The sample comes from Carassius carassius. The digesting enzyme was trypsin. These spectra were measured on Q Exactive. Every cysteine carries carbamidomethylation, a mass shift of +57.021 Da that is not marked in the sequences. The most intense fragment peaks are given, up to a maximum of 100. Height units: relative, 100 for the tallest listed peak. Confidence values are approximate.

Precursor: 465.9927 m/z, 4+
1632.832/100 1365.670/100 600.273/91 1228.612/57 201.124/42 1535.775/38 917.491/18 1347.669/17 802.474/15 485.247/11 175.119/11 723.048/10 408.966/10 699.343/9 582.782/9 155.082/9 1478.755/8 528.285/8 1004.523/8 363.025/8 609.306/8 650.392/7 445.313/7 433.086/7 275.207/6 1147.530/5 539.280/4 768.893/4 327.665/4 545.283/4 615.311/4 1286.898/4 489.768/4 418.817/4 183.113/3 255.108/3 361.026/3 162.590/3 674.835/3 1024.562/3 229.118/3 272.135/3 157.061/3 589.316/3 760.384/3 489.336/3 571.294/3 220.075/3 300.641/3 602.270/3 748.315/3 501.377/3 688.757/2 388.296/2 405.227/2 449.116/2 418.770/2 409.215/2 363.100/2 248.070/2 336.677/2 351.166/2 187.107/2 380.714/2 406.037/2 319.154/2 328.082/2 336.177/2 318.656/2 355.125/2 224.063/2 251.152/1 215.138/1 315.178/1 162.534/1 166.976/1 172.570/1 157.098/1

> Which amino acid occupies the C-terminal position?
Arginine, i.e. R.

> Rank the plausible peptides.
#1 DLPGIHSYNVRPAHER	99%

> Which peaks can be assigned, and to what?
1632.832 (y14), 1365.670 (y11), 1228.612 (y10), 201.124 (a2), 1535.775 (y13), 1347.669 (y11-H2O), 175.119 (y1), 408.966 (y14^4), 155.082 (internal-PG), 1478.755 (y12), 609.306 (y5), 489.768 (y8^2), 229.118 (b2), 571.294 (y9^2), 409.215 (y14^4 M+1)